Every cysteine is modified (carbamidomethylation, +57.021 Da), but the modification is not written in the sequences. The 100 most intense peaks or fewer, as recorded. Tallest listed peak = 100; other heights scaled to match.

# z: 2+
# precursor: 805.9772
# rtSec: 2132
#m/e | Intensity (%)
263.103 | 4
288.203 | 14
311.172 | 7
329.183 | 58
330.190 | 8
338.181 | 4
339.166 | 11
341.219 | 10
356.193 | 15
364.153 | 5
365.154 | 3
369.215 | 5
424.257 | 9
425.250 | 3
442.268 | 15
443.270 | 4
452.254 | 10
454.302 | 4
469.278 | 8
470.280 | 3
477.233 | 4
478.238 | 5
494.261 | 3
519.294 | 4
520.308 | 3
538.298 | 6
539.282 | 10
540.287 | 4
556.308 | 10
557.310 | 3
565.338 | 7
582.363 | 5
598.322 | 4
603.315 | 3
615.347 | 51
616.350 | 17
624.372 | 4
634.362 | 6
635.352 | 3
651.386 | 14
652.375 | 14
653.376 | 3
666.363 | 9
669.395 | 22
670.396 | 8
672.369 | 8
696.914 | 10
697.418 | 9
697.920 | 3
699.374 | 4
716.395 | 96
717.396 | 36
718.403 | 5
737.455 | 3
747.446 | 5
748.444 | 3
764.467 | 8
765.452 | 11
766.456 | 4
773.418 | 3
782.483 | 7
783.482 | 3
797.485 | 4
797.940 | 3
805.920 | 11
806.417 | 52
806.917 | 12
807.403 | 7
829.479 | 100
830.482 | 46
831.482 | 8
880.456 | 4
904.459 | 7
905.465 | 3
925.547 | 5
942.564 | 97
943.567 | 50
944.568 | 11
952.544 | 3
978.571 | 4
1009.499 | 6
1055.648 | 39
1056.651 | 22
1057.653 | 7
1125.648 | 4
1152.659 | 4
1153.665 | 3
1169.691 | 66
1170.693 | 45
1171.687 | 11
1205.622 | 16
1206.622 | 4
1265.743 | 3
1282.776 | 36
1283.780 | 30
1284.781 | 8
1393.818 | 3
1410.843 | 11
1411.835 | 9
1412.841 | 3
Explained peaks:
  288.203 y2 +LR
  615.347 y5 +PTE
  716.395 y6 +T
  829.479 y7 +I
  942.564 y8 +L
  1055.648 y9 +L
  1169.691 y10 +N
  1282.776 y11 +L
  1410.843 y12 +Q
  329.183 b3 +TVQ
  442.268 b4 +L
  556.308 b5 +N
  669.395 b6 +L
  782.483 b7 +L
  598.322 y5-NH3
  699.374 y6-NH3
  1152.659 y10-NH3
  1265.743 y11-NH3
  1393.818 y12-NH3
  696.914 y12-H2O^2+
  311.172 b3-H2O
  424.257 b4-H2O
  538.298 b5-H2O
  539.282 b5-NH3
  651.386 b6-H2O
  764.467 b7-H2O
  765.452 b7-NH3
  341.219 int VQL
  356.193 int QLN
  454.302 int LNLL
  469.278 int QLNL
  330.190 b3 isotope
  443.270 b4 isotope
  470.280 int QLNL isotope
  540.287 b5-NH3 isotope
  557.310 b5 isotope
  616.350 y5 isotope
  670.396 b6 isotope
  697.418 y12-H2O^2+ isotope
  697.920 y12-H2O^2+ 2nd isotope
  717.396 y6 isotope
  718.403 y6 2nd isotope
  766.456 b7-NH3 isotope
  783.482 b7 isotope
  830.482 y7 isotope
  831.482 y7 2nd isotope
  943.567 y8 isotope
  944.568 y8 2nd isotope
  1056.651 y9 isotope
  1057.653 y9 2nd isotope
  1153.665 y10-NH3 isotope
  1170.693 y10 isotope
  1171.687 y10 2nd isotope
  1283.780 y11 isotope
  1284.781 y11 2nd isotope
  1411.835 y12 isotope
  1412.841 y12 2nd isotope
Candidate: TVQLNLLITPTELR (confidence 0.99)
PTMs: none; Formula: C72H127N19O22; Intensity explained: 80%; Cleavages seen: 9 of 13; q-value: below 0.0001; From protein: Biopolymer transport protein, ExbD/TolR family (MXAN_6861, Q1CX95); Observed mass: 1609.940 Da

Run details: Sampled organism(s): Myxococcus xanthus DK 1622. Sample details: strain: DK1622 background; material: cells. The digesting enzyme was trypsin. These are HCD spectra acquired on Orbitrap Exploris 480.